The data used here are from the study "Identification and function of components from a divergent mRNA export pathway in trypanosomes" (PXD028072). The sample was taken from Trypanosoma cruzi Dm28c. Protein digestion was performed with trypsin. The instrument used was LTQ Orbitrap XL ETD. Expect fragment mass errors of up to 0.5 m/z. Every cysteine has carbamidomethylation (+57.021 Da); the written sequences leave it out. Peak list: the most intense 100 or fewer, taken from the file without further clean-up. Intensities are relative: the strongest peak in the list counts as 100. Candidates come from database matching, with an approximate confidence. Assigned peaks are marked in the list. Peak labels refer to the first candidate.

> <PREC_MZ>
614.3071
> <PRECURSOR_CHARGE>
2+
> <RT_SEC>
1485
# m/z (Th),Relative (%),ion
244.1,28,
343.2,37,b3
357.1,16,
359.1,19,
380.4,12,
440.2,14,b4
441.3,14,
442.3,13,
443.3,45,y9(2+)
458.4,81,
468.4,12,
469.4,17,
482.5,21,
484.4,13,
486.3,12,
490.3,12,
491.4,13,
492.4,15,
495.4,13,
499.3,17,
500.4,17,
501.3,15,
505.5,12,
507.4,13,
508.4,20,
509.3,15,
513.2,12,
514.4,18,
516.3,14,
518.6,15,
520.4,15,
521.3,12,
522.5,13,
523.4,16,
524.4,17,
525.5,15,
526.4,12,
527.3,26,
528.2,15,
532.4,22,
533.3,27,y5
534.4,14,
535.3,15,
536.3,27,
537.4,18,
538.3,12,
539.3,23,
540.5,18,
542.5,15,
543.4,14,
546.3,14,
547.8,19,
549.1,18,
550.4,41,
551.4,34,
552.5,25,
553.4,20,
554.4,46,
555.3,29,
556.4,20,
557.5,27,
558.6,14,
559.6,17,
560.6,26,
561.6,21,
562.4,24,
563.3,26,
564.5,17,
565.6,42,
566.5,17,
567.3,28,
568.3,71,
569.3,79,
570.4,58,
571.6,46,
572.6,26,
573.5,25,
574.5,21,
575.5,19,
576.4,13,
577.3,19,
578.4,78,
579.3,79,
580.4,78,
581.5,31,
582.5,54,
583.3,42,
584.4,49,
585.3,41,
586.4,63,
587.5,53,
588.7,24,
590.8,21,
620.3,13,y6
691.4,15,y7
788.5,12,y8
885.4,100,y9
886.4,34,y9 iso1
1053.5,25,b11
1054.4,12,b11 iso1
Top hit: AS(+27.99)RPPASTGAER
Probability: 0.25
Runners-up: (+27.99)-ASRPPASTGAER - 0.10
The site of the modification is ambiguous.
Observed mass: 1226.600 Da